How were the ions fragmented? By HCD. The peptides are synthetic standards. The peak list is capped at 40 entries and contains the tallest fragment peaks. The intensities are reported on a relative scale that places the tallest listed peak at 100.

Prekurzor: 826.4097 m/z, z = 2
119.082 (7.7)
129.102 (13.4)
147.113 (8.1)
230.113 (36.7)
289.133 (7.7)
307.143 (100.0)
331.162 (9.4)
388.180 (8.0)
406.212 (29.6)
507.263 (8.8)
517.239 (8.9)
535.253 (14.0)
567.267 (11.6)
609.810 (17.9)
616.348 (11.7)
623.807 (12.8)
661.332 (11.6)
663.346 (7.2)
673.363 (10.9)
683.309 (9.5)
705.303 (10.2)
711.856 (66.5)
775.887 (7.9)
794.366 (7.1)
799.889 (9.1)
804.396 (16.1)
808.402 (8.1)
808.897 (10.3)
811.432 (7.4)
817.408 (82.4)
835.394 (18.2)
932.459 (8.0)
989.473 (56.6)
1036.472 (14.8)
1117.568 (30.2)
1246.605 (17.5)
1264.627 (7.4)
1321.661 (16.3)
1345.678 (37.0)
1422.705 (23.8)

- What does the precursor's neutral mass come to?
  By the relation M = (m/z − 1.00728) × 2, M is 1650.805 Da.

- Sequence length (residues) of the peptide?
  The peptide has 16 residues.

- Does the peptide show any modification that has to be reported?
  Yes, it is modified: carbamidomethylation on C15.

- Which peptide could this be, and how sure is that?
  TQTGFKGDSGGPLVC[Carbamidomethyl]K
ID confidence: 99%

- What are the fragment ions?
  y2 307.143; y14 2+ 711.856; y10 989.473; b14 1345.678; b2 230.113; y11 1117.568; y3 406.212; y14 1422.705; b8 835.394; b13 1246.605; y13 1321.661; b11 1036.472; b5 535.253; y1-H2O 129.102; b13 2+ 623.807; y5 616.348; b12 2+ 567.267; y13 2+ 661.332; b3 331.162; b5-H2O 517.239; y1 147.113; b4 388.180; y9 932.459; y15 2+ 775.887; y2-H2O 289.133; y12 1264.627; b6 663.346

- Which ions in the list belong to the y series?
  y1, y2, y3, y5, y9, y10, y11, y12, y13, y14 and y15.